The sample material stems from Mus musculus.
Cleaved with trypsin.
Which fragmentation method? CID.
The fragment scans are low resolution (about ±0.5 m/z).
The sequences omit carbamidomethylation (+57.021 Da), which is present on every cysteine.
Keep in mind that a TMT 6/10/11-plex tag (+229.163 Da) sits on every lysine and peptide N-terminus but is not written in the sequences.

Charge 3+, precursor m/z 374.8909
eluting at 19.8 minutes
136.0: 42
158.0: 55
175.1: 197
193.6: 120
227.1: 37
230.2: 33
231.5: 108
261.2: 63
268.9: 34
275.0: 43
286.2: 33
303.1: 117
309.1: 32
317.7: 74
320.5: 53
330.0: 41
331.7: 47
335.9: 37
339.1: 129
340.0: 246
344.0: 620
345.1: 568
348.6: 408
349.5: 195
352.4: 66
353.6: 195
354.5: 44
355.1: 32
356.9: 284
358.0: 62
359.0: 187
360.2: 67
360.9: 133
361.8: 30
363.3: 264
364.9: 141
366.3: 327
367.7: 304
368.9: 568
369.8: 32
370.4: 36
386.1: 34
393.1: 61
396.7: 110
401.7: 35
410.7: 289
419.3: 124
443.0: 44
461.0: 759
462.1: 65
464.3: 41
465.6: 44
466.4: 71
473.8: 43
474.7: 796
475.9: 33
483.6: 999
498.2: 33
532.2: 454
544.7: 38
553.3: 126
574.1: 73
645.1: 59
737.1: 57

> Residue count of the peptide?
Its length is 7 residues.

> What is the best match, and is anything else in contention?
RYLSAQR
Conf.: 90%

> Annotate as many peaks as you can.
b6^2 (474.7), y4 (461.0), b4-H2O^2 (366.3), b5^2 (410.7), y1 (175.1), b1^2 (193.6), y2 (303.1), y4^2 (231.5), y4 13C (462.1), immonium Y (136.0), b1 (386.1)

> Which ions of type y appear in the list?
y1, y2 and y4.

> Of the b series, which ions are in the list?
b1, b5 and b6.

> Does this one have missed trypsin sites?
The count is 1, after R1.

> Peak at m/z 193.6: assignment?
m/z 193.6 corresponds to b1^2, i.e. the first residue (R), charge 2+.